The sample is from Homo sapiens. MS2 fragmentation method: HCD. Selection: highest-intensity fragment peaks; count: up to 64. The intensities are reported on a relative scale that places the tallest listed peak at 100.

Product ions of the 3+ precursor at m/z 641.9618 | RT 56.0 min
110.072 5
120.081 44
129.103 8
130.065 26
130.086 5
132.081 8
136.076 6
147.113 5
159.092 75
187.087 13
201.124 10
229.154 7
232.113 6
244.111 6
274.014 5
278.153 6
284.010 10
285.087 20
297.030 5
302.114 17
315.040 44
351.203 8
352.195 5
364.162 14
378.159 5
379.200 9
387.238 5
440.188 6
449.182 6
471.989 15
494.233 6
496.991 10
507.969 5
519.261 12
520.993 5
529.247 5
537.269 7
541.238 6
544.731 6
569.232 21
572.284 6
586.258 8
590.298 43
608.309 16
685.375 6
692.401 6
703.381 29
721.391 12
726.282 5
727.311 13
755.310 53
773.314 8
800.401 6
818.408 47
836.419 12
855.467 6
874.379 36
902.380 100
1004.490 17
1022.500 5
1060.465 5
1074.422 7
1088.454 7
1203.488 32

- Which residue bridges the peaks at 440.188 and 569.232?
  The match is glutamate (E): gap 129.044, residue mass 129.043.

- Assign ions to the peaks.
  F immonium = 120.081, y1-H2O = 129.103, y1-NH3 = 130.086, y1 = 147.113, W immonium = 159.092, y2 = 278.153, int. WD = 302.114, y7-H2O^2+ = 352.195, b6^2+ = 378.159, y3 = 379.200, b4 = 440.188, int. FWD = 449.182, y5-H2O = 519.261, y5 = 537.269, a5 = 541.238, b8^2+ = 544.731, b5 = 569.232, y6-H2O = 590.298, y6 = 608.309, y7-H2O = 703.381, y7 = 721.391, a6 = 727.311, b6 = 755.310, y8-H2O = 818.408, y8 = 836.419, a7 = 874.379, b7 = 902.380, y9-H2O = 1004.490, y9 = 1022.500, a8 = 1060.465, b8 = 1088.454, b9 = 1203.488

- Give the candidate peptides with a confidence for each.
  (pyro)-QGDREWFWDLATGTMK
Probability correct: 0.99